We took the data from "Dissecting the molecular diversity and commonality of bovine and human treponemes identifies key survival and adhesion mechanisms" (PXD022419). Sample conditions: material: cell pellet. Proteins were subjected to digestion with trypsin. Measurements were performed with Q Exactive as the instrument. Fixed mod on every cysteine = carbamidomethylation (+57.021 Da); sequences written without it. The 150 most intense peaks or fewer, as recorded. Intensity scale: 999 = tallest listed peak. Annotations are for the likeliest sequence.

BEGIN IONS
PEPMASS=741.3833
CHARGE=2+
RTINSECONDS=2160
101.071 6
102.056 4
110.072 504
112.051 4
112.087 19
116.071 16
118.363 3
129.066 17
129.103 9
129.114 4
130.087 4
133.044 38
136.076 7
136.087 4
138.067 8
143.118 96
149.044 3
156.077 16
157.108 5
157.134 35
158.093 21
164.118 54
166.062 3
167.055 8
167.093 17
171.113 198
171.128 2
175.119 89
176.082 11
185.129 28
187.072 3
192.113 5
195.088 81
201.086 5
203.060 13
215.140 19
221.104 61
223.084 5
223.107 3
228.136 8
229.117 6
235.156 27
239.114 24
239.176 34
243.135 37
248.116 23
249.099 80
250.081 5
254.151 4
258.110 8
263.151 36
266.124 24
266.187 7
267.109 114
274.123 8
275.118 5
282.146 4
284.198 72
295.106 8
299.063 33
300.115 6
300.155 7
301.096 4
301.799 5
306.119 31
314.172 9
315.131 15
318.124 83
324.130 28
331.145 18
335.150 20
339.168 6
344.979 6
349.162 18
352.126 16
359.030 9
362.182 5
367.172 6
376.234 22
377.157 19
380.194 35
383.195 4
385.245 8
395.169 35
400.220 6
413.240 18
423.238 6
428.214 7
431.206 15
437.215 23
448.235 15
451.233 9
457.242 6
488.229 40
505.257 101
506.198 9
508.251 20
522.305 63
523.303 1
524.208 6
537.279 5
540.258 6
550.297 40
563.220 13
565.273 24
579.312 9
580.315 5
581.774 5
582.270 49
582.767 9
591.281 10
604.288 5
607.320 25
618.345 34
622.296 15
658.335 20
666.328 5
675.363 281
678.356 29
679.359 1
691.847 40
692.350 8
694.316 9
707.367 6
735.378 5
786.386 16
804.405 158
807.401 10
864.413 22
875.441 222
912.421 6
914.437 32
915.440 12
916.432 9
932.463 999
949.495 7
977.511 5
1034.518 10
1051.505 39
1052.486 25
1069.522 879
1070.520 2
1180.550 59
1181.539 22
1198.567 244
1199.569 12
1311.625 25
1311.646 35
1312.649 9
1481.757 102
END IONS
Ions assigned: 175.119: y1+ +R, 335.150: y2+ +C, 448.235: y3+ +L, 505.257: y4+ +G, 618.345: y5+ +I, 675.363: y6+ +G, 804.405: y7+ +E, 875.441: y8+ +A, 932.463: y9+ +G, 1069.522: y10+ +H, 1198.567: y11+ +E, 1311.646: y12+ +I, 691.847: y13++ +A, 171.113: b2+ +VA, 284.198: b3+ +I, 413.240: b4+ +E, 550.297: b5+ +H, 607.320: b6+ +G, 678.356: b7+ +A, 807.401: b8+ +E, 977.511: b10+ +GI, 1034.518: b11+ +G, 157.108: y1-H2O+, 158.093: y1-NH3+, 318.124: y2-NH3+, 431.206: y3-NH3+, 488.229: y4-NH3+, 658.335: y6-NH3+, 1051.505: y10-H2O+, 1052.486: y10-NH3+, 1180.550: y11-H2O+, 1181.539: y11-NH3+, 266.187: b3-H2O+, 143.118: a2+, 385.245: a4+, 522.305: a5+, 1481.757: prec+, 101.071: internal-GA-CO, 129.066: internal-GA, 157.134: internal-AI-CO, 167.093: internal-HG-CO, 185.129: internal-AI, 187.072: internal-EG, 195.088: internal-HG, 201.086: internal-AE, 215.140: internal-IE-CO, 228.136: internal-GIG, 239.114: internal-EH-CO, 243.135: internal-IE, 249.099: internal-EH-H2O, 258.110: internal-GAE, 266.124: internal-HGA, 267.109: internal-EH, 274.123: internal-LC, 282.146: internal-EGI-H2O, 300.155: internal-EGI, 306.119: internal-EHG-H2O, 314.172: internal-AIE, 315.131: internal-GAEG, 324.130: internal-EHG, 331.145: internal-GLC, 362.182: internal-IEH-H2O, 380.194: internal-IEH, 395.169: internal-EHGA, 437.215: internal-IEHG, 451.233: internal-AIEH, 102.056: imm. E, 110.072: imm. H, 112.087: imm. R-NH3, 129.114: imm. R, 133.044: imm. C(cam), 523.303: a5+ M+1, 679.359: b7+ M+1, 692.350: y13++ M+1, 1070.520: y10+ M+1, 1199.569: y11+ M+1, 1312.649: y12+ M+1
Proposed sequence: VAIEHGAEGIGLCR
ID confidence: 99%
Alternatives: none close
Mods: only the fixed ones
Share of listed intensity explained: 86%
Bonds covered: 13 of 13
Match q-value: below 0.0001
Protein match: Pyruvate, phosphate dikinase (HMPREF9195_01459, A0AA87NQM2)
Observed mass: 1480.752 Da
Residues whose order the peaks leave open: none